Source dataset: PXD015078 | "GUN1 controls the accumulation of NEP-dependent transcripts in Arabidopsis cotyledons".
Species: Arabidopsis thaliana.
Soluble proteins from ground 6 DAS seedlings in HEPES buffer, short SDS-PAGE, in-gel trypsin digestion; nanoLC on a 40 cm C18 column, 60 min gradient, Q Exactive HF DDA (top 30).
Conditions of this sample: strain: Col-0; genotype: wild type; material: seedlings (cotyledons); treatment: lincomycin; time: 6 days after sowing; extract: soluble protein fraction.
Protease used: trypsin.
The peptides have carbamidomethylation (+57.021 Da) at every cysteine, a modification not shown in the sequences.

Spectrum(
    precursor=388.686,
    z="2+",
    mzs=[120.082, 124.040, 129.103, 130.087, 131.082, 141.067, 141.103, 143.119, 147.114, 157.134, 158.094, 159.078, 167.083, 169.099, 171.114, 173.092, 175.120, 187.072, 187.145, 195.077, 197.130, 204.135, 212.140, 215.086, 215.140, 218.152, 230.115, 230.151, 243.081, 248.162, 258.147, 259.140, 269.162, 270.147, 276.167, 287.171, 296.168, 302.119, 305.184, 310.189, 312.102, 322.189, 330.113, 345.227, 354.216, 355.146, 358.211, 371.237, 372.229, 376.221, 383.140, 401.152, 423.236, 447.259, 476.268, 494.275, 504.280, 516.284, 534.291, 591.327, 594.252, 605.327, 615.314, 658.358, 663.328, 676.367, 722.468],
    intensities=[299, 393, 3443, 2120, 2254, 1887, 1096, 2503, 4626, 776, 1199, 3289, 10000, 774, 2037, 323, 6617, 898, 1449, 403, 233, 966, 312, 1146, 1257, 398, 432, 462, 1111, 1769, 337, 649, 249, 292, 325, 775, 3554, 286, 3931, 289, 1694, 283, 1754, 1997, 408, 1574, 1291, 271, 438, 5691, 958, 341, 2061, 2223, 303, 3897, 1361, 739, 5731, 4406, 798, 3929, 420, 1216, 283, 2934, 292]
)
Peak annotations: y1-H2O (129.10) | y1-NH3 (130.09) | y1 (147.11) | a2 (215.09) | int SAA (230.12) | y2-H2O (230.15) | b2 (243.08) | y2 (248.16) | y3-H2O (287.17) | a3 (302.12) | y3 (305.18) | b3-H2O (312.10) | b3 (330.11) | y4-H2O (358.21) | y4 (376.22) | b4-H2O (383.14) | b4 (401.15) | y5 (447.26) | y6-H2O (516.28) | y6 (534.29)
Peptide candidates:
- [Gln->pyro-Glu]-QMSAAGTK: almost certain, 99%
Modifications: cyclisation to pyroglutamate on the N-terminus; Matched intensity: 36%; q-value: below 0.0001; Measured neutral mass: 775.357 Da; Order taken from the database: Q1-M2